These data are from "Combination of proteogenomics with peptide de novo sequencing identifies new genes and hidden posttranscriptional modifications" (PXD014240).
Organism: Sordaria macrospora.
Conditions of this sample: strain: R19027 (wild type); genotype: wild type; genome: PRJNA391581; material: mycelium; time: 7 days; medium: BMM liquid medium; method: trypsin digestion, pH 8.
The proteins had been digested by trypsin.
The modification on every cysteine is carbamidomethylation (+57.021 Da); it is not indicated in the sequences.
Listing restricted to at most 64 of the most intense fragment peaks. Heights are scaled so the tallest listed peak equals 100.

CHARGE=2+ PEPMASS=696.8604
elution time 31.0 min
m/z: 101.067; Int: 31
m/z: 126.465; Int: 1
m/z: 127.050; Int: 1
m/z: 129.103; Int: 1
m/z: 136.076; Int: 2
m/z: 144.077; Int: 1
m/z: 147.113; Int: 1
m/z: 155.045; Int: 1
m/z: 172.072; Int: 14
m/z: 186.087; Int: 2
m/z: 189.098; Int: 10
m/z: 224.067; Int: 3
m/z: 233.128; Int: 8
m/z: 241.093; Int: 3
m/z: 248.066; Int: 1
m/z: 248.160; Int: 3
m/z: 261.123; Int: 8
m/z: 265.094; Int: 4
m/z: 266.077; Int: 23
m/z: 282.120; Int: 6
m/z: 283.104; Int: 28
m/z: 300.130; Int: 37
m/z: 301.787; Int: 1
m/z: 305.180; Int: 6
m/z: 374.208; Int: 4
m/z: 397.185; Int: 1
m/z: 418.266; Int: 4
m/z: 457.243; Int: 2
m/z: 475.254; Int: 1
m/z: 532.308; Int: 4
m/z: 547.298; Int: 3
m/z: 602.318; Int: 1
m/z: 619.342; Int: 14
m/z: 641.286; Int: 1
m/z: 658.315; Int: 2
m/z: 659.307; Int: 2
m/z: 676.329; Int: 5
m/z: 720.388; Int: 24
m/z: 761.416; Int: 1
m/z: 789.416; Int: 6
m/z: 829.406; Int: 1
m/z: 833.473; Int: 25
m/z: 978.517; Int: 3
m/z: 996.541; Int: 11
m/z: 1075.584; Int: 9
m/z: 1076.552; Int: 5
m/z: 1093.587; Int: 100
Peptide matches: {"NGQPYLTSNIGTK": "99%"}
Elemental formula: C60H97N17O21 | Calculated mass: 1391.7045 Da | Precursor mass error: +1.3 ppm | Intensity explained: 78% | Backbone bonds with an ion: 11 of 12 | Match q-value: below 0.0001 | Organism: Sordaria macrospora | Observed mass: 1391.706 Da
Identified fragments:
ion	m/z
y1-H2O+	129.10
imm Y	136.08
a2+	144.08
y1+	147.11
b2-NH3+	155.05
b2+	172.07
int(GQ)	186.09
int(PY-CO)	233.13
y2+	248.16
int(PY)	261.12
b3-H2O+	282.12
b3-NH3+	283.10
b3+	300.13
y3+	305.18
int(PYL)	374.21
b4+	397.19
y4+	418.27
int(PYLT)	475.25
y5+	532.31
y10++	547.30
y6-NH3+	602.32
y6+	619.34
int(PYLTSN)	676.33
y7+	720.39
y8+	833.47
y9-H2O+	978.52
y9+	996.54
y10-H2O+	1075.58
y10-NH3+	1076.55
y10+	1093.59